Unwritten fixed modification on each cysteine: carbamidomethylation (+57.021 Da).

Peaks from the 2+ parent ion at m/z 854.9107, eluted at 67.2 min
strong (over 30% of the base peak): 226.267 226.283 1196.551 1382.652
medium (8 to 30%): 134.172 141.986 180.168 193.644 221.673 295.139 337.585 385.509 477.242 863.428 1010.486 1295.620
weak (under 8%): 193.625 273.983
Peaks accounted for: y5 at 477.242, y9 at 863.428, y10 at 1010.486, y12 at 1196.551, y13 at 1295.620, y14 at 1382.652
Best hit: TPQSVGEFGTLDSASGR - 90%
PTMs: none
Monoisotopic mass: 1707.8064 Da
Cleavages seen: 6 of 16
Protein: Guanine nucleotide-binding protein subunit beta-like protein (CHLRE_12g495650v5, A0A2K3D224)
Position in protein: 545-561
Species: Chlamydomonas reinhardtii
Neutral mass: 1707.807 Da
Stretches of unproven order: T1-Q3, G6-E7, G9-D12, S13-R17

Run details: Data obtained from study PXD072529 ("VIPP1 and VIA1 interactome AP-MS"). The study covers Synechocystis sp. PCC 6803 and Chlamydomonas reinhardtii. The study identifies interaction partners of the chloroplast protein VIA1 and the thylakoid remodelling factor VIPP1, using FLAG and anti-VIPP1 co-immunoprecipitation with mass spectrometry in Chlamydomonas reinhardtii under standard and high light, in wild type and via1 backgrounds, with bead-only or untagged controls. A FLAG IP of a tagged VIA1 ortholog in Synechocystis sp. PCC 6803 tests conservation. Experimental condition: extract: co-immunoprecipitation eluate, in-gel trypsin digest. Cleaved with trypsin. Fragmentation type: HCD.